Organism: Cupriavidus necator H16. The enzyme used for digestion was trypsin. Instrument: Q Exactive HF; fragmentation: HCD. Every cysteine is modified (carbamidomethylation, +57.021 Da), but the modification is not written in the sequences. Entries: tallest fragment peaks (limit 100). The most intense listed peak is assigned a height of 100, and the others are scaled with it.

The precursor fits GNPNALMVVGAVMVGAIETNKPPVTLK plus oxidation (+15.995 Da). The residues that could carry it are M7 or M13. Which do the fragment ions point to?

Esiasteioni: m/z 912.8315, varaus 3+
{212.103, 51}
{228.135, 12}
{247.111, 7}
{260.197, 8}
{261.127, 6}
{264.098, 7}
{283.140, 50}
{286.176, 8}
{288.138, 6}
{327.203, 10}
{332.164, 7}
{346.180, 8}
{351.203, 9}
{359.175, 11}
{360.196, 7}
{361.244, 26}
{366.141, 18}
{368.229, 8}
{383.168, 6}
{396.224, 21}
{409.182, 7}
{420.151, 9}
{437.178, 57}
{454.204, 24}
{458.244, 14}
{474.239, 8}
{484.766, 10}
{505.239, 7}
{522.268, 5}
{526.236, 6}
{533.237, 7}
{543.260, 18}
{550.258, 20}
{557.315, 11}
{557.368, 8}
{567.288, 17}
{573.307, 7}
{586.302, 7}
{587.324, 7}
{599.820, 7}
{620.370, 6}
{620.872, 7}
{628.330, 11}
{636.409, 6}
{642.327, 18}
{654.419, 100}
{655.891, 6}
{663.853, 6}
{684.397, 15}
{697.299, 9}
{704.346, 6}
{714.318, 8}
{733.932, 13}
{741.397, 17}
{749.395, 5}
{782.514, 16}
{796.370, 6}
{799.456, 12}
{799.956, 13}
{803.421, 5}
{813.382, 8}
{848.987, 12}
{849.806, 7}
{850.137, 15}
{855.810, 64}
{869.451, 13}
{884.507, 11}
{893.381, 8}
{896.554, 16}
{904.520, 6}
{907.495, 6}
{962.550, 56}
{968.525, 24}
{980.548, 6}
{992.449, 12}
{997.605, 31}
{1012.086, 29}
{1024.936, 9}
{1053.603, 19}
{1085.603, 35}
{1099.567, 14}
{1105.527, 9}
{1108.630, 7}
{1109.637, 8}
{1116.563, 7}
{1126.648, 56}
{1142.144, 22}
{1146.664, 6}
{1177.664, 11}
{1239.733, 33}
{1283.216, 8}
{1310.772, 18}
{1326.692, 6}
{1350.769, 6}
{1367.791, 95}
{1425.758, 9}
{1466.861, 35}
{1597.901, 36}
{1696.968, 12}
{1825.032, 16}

Agreement with y19++ at 962.550, y20++ at 1012.086 and y15 at 1597.901 is found for M7 but not for M13. The modification lies on M7, hence GNPNALM[Oxidation]VVGAVMVGAIETNKPPVTLK.

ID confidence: 0.99
Labelled peaks: 212.103 internal-NP | 228.135 internal-VGA | 247.111 internal-M[Oxidation]V | 260.197 y2 | 261.127 internal-LM[Oxidation] | 283.140 internal-PNA | 288.138 internal-MVG | 327.203 internal-VVGA | 332.164 internal-ALM[Oxidation] | 346.180 internal-M[Oxidation]VV | 359.175 internal-GAVM | 360.196 internal-LM[Oxidation]V | 361.244 y3 | 366.141 b4-NH3 | 383.168 b4 | 396.224 internal-PNAL | 437.178 b5-NH3 | 454.204 b5 | 543.260 internal-PNALM[Oxidation] | 550.258 b6-NH3 | 557.368 y5 | 567.288 b6 | 620.370 y11++ | 620.872 y11++ iso1 | 636.409 y6-H2O | 642.327 internal-PNALM[Oxidation]V | 654.419 y6 | 655.891 y12++ | 684.397 y13++ | 697.299 b7-NH3 | 714.318 b7 | 733.932 y14++ | 749.395 b8-CH4SO | 782.514 y7 | 796.370 b8-NH3 | 799.456 y15++ | 799.956 y15++ iso1 | 848.987 y16++ | 855.810 y25+++ | 884.507 y17++ | 896.554 y8 | 962.550 y19++ | 997.605 y9 | 1012.086 y20++ | 1053.603 y21-CH4SO++ | 1085.603 y21++ | 1108.630 y10-H2O | 1109.637 y10-H2O iso1 | 1126.648 y10 | 1142.144 y22++ | 1177.664 y23++ | 1239.733 y11 | 1283.216 y25++ | 1310.772 y12 | 1350.769 y13-NH3 | 1367.791 y13 | 1466.861 y14 | 1597.901 y15 | 1696.968 y16 | 1825.032 y18